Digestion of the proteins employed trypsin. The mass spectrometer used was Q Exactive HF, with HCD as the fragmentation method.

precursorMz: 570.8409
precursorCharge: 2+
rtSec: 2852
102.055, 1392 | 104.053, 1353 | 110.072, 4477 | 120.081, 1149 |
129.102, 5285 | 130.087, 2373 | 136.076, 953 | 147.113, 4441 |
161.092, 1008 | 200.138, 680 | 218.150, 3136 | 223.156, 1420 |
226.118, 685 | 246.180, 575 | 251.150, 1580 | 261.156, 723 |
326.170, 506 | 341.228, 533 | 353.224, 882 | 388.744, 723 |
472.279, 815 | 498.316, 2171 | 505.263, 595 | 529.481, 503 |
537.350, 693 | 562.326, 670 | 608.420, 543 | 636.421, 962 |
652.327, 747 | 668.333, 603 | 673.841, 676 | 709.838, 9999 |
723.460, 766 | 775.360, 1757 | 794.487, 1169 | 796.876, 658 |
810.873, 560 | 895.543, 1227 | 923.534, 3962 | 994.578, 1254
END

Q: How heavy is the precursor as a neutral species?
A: In daltons, 1139.667, from (m/z − 1.00728) × 2.

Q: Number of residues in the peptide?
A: It has 11 residues.

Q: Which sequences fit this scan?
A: RGLPLVSAEAK, 0.99

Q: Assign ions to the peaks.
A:
| m/z | ion |
|---|---|
| 102.055 | E immonium |
| 129.102 | y1-H2O |
| 130.087 | y1-NH3 |
| 147.113 | y1 |
| 200.138 | y2-H2O |
| 218.150 | y2 |
| 353.224 | b7-H2O^2 |
| 388.744 | b8-H2O^2 |
| 505.263 | y5 |
| 537.350 | b5 |
| 562.326 | precursor-NH3^2 |
| 636.421 | b6 |
| 723.460 | b7 |
| 794.487 | b8 |
| 895.543 | a9 |
| 923.534 | b9 |
| 994.578 | b10 |